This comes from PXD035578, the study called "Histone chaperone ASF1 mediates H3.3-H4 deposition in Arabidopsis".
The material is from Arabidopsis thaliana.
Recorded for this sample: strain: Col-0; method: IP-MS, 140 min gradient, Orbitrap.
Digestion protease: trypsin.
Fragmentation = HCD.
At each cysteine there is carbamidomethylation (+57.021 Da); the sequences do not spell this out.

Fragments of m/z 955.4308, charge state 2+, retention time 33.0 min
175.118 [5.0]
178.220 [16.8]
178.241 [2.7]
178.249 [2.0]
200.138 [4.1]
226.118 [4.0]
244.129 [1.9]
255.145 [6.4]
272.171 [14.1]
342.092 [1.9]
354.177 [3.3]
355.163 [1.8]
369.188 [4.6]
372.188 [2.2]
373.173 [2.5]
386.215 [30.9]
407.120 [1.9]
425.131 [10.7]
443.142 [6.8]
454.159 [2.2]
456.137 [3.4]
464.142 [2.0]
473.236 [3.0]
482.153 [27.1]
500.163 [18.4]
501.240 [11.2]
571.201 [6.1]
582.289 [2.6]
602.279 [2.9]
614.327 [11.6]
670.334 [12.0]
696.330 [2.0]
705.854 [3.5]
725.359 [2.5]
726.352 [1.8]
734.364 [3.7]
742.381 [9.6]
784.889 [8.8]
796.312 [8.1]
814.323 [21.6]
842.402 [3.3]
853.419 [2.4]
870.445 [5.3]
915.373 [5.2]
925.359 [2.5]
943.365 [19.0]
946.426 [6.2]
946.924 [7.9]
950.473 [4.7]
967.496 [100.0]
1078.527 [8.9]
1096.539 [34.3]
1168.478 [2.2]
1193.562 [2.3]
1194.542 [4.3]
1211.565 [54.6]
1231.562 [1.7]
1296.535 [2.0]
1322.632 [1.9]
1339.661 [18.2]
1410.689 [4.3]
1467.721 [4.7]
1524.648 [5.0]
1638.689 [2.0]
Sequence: [Gln->pyro-Glu]-QDDTGAKDEPQQLDNPR (0.99)
Calculated monoisotopic mass: 1908.8450 Da | Mass error: +1.1 ppm | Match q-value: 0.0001 | Measured neutral mass: 1908.847 Da
What each peak is: 175.118: y1 | 272.171: y2 | 386.215: y3 | 501.240: y4 | 614.327: y5 | 742.381: y6 | 870.445: y7 | 967.496: y8 | 1096.539: y9 | 1211.565: y10 | 1339.661: y11 | 670.334: y11^2+ | 1410.689: y12 | 705.854: y12^2+ | 1467.721: y13 | 734.364: y13^2+ | 784.889: y14^2+ | 842.402: y15^2+ | 342.092: b3 | 443.142: b4 | 500.163: b5 | 571.201: b6 | 814.323: b8 | 943.365: b9 | 1168.478: b11 | 1296.535: b12 | 1524.648: b14 | 1638.689: b15 | 255.145: y2-NH3 | 369.188: y3-NH3 | 725.359: y6-NH3 | 853.419: y7-NH3 | 950.473: y8-NH3 | 1078.527: y9-H2O | 1193.562: y10-H2O | 1194.542: y10-NH3 | 1322.632: y11-NH3 | 425.131: b4-H2O | 482.153: b5-H2O | 796.312: b8-H2O | 925.359: b9-H2O | 915.373: a9 | 946.426: p-H2O^2+ | 946.924: p-NH3^2+ | 200.138: internal-AK | 226.118: internal-PQ | 244.129: internal-KD | 354.177: internal-PQQ | 355.163: internal-EPQ | 372.188: internal-GAKD | 373.173: internal-KDE | 582.289: internal-PQQLD | 696.330: internal-PQQLDN